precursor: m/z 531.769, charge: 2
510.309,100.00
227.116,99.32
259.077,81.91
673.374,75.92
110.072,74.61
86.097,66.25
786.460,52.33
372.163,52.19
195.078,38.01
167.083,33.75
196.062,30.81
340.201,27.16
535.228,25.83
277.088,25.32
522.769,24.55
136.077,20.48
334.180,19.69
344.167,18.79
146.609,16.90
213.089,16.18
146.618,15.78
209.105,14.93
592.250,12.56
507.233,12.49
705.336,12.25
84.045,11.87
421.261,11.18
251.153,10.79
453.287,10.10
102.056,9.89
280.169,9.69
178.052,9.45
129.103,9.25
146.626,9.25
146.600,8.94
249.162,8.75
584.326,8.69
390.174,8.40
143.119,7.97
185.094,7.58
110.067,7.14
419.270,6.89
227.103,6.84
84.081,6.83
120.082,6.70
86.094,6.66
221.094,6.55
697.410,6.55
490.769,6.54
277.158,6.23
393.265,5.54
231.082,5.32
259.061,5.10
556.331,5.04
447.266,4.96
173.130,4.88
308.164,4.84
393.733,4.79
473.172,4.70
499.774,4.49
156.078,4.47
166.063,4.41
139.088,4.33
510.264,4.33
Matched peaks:
ion	m/z
y2	227.116
y3	340.201
y4	453.287
y5	510.309
y6	673.374
y7	786.460
y7^2+	393.733
b2	277.088
b3	390.174
y2-H2O	209.105
b2-CH4SO	213.089
b2-H2O	259.077
b3-H2O	372.163
b4-H2O	535.228
b5-H2O	592.250
b6-H2O	705.336
a1	102.056
p-CH4SO^2+	499.774
p-H2O^2+	522.769
int YG	221.094
int LY-CO	249.162
int IH	251.153
int LY	277.158
int LYG	334.180
int GLIH	421.261
int LYGL	447.266
immonium E-H2O	84.045
immonium L/I	86.097
immonium H	110.072
immonium Y	136.077
Best match: EM[Oxidation]LYGLIHA, secure, 99%
Mods: oxidation on M2
Formula: C48H75N11O14S
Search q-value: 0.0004
Protein match: Casein kinase II subunit beta (CSNK2B, P67870)
Location: 77-85
Stretches of unproven order: E1-M2, H8-A9

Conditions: The specimen is from Homo sapiens. The sample: run type: fraction series; strain: SK-N-MC expressing HLA-A*02:01; material: cells; health: Ewing sarcoma; treatment: interferon gamma; dose: 100 IU/mL; time: 24 h; extract: HLA class I peptides (bb7.2 immunoprecipitation); fraction: 8. The peptides went into the measurement without being digested by a protease. Instrument = Orbitrap Fusion; fragmentation = HCD.